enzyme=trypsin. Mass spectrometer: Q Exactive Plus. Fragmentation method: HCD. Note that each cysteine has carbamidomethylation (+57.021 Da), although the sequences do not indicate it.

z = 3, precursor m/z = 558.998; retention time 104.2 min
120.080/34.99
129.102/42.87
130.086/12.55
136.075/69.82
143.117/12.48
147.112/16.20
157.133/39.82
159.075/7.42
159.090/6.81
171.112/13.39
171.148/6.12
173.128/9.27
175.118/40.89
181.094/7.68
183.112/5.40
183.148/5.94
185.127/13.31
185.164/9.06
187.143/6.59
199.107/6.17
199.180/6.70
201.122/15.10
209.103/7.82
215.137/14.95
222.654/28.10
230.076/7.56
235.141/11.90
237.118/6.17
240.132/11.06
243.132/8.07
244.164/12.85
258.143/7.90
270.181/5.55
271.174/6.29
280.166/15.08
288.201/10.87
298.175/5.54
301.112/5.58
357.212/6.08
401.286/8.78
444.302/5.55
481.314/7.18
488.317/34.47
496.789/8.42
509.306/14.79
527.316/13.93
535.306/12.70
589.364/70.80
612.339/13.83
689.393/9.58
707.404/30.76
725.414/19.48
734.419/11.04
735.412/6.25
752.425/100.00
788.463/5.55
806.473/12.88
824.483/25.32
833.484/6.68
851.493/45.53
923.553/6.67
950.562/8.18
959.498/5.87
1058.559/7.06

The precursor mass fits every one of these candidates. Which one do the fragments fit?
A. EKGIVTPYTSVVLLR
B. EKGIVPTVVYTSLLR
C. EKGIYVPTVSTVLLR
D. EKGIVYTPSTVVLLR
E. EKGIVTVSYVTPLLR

EKGIVPTVVYTSLLR, labeled B. Count of matched b and y ions: 7 for A, 13 for B, 4 for C, 5 for D and 5 for E.

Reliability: confident, 99%
Peak annotations: 136.075 Y immonium | 143.117 internal GI-CO | 171.112 internal GI | 173.128 internal TV-CO | 175.118 y1+ | 181.094 internal PT-H2O | 183.112 internal TV-H2O | 199.107 internal PT | 201.122 internal TV | 240.132 b2-H2O+ | 258.143 b2+ | 270.181 internal GIV | 271.174 y2-NH3+ | 280.166 internal VPT-H2O | 288.201 y2+ | 298.175 internal VPT | 401.286 y3+ | 488.317 y4+ | 509.306 b5-H2O+ | 527.316 b5+ | 589.364 y5+ | 707.404 b7-H2O+ | 725.414 b7+ | 734.419 y6-H2O+ | 752.425 y6+ | 806.473 b8-H2O+ | 824.483 b8+ | 833.484 y7-H2O+ | 851.493 y7+ | 923.553 b9+ | 950.562 y8+